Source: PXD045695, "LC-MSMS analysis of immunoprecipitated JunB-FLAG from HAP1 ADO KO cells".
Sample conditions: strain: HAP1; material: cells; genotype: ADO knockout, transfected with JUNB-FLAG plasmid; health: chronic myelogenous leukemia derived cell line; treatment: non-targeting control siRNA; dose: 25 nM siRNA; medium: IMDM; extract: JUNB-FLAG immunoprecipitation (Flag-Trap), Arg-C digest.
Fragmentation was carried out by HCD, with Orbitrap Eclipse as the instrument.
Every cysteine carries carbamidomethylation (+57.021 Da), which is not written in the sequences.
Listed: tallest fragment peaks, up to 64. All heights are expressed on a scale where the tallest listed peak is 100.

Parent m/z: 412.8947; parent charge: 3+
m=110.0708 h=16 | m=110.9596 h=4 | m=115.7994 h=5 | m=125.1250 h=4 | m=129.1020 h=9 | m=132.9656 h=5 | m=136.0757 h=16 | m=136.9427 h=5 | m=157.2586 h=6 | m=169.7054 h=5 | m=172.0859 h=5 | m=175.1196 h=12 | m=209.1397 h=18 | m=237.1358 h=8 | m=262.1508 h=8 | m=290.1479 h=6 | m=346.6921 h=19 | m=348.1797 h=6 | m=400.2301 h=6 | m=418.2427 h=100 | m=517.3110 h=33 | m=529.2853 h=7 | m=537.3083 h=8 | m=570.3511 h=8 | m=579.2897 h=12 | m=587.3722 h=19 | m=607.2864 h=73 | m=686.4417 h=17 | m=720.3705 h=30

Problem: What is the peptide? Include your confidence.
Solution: YARSEIVGVSR
ID confidence: very high, 99%
Next best: none

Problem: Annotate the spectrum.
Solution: [(418.2427, "y4"), (607.2864, "b5"), (517.3110, "y5"), (720.3705, "b6"), (136.0757, "immonium Y"), (579.2897, "a5"), (175.1196, "y1"), (262.1508, "y2"), (537.3083, "y10 2+"), (400.2301, "y4-H2O")]

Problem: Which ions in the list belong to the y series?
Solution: y1, y2, y4, y5 and y10.

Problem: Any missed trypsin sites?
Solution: 1 in total, after R3.

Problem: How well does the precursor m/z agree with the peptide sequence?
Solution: With a calculated m/z of 412.8947, the error comes to 0.0 ppm.

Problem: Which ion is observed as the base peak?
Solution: That's y4 at m/z 418.2427, in other words the last 4 residues (GVSR), charge 1+.